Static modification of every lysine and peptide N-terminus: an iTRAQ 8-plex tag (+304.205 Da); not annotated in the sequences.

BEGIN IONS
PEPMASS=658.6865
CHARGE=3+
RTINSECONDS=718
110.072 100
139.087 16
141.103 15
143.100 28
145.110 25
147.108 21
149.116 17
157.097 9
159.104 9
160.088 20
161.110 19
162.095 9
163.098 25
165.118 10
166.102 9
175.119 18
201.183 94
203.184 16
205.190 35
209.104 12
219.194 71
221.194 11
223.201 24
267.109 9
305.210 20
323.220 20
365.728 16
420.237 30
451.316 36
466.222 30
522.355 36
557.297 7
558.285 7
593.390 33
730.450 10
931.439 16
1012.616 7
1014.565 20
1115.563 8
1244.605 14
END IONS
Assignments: y1 = 451.316; y2 = 522.355; y3 = 593.390; y4 = 730.450; y4²⁺ = 365.728; b1 = 420.237; b2 = 557.297; b6 = 931.439; b6²⁺ = 466.222; b8 = 1115.563; b8²⁺ = 558.285; b9 = 1244.605; immonium H = 110.072; cleaved tag = 305.210
What it could be:
#1 DHSATDLAEHAAK	99%
PTMs: only the fixed ones
Elemental formula: C70[13C]14H136N24[15N]2O28
Precursor error: -2.6 ppm
Stretches of unproven order: S3-D6, L7-A8

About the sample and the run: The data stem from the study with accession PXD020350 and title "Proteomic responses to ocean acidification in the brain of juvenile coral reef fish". Organism(s): Acanthochromis polyacanthus. Recorded for this sample: material: whole brain; time: juvenile, 5 weeks old; extract: protein, tryptic peptides, SCX fractionated; mixed channels: control and elevated CO2 (short-term, long-term, inter-generational) for sensitive and tolerant parental phenotypes. Digested with trypsin. The mass spectrometer was Q Exactive HF.